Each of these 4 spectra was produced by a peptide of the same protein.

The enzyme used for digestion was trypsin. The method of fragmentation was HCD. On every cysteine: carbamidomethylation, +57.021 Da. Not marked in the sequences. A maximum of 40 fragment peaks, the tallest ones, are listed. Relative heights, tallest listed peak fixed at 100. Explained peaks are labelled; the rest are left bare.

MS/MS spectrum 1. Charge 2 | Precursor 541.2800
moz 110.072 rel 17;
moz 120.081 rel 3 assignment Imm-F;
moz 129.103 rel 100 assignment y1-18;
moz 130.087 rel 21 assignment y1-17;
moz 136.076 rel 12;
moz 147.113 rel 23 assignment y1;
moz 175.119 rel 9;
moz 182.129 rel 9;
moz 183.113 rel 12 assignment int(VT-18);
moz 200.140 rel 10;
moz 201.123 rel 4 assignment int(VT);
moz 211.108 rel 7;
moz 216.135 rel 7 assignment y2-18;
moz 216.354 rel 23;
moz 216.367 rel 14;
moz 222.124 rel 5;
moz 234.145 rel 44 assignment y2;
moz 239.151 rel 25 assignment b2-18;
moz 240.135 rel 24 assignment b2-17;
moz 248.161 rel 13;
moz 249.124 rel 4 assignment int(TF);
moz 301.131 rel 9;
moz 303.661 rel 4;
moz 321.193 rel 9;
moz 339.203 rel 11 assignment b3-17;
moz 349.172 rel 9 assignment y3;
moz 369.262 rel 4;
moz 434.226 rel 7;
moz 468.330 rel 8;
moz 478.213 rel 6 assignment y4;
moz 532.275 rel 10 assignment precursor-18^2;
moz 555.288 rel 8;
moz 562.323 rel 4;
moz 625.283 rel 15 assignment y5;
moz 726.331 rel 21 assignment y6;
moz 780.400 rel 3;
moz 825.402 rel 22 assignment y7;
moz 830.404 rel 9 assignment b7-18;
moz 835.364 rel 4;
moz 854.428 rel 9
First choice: QKVTFEDSK (confidence 0.99)

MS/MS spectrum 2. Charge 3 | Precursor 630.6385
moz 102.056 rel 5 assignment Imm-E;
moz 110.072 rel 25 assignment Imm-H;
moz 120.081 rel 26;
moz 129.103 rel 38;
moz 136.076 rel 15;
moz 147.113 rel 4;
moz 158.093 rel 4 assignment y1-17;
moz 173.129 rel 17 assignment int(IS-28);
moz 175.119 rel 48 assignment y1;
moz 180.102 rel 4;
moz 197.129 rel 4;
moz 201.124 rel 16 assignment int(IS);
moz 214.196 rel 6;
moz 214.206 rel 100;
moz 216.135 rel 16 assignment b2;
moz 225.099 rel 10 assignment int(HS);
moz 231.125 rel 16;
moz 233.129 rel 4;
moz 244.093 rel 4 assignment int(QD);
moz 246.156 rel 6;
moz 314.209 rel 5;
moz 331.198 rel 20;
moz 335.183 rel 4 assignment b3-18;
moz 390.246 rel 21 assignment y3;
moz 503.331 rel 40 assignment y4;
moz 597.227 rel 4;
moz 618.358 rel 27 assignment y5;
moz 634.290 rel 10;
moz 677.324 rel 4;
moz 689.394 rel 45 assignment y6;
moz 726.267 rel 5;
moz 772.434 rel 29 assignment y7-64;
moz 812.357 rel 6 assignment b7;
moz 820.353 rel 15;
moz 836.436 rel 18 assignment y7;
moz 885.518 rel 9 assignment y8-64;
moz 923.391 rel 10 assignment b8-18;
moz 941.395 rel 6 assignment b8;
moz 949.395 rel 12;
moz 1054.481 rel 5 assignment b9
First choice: SKHSEQDELM(ox)ADISKR (confidence 0.98)

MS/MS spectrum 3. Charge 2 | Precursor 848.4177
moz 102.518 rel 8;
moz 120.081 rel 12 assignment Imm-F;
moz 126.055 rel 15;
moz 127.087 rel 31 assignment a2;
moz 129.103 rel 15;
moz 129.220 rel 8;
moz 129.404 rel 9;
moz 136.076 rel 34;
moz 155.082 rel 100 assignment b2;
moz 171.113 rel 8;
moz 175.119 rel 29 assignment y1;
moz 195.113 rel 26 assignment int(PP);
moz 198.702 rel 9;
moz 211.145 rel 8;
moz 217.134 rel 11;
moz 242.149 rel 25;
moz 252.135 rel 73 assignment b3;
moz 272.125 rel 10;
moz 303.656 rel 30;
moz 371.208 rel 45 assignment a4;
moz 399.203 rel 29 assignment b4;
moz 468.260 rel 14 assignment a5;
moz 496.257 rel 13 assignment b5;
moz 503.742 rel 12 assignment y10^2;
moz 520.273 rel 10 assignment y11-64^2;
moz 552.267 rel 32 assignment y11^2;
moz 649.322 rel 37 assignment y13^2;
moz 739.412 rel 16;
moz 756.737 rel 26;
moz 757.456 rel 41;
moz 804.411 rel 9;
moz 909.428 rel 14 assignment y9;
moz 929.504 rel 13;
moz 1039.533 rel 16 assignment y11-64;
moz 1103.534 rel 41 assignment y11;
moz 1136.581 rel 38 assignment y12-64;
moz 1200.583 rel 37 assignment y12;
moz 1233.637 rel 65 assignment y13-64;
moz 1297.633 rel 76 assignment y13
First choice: GPPFPPPPPGAM(ox)FGASR (confidence 0.99)

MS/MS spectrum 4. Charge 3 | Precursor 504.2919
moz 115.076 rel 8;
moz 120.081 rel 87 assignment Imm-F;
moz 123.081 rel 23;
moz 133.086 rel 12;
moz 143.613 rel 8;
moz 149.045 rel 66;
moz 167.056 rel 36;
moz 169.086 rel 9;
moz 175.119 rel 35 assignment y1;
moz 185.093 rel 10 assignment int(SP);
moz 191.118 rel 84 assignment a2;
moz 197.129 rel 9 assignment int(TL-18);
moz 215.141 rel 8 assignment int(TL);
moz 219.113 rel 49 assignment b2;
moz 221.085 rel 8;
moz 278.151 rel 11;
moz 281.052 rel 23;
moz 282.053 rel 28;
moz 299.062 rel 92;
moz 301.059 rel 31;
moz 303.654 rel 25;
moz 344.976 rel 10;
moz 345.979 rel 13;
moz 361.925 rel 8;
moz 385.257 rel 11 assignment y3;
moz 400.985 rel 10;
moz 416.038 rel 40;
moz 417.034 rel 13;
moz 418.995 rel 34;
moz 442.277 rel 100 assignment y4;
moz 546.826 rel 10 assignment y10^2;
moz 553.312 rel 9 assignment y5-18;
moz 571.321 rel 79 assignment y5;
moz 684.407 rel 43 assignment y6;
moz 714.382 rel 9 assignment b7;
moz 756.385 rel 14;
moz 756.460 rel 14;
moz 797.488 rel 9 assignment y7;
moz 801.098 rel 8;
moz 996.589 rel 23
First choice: AFLSPPTLLEGPLR (confidence 0.99)

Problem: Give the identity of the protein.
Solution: Melanoma inhibitory activity protein 2 (MIA2, Q96PC5, Homo sapiens).

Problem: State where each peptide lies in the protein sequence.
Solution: SKHSEQDELMADISKR (765-780), QKVTFEDSK (850-858), AFLSPPTLLEGPLR (1141-1154), GPPFPPPPPGAMFGASR (1324-1340).

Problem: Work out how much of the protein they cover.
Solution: In residues: 56 of 1412, or 4%.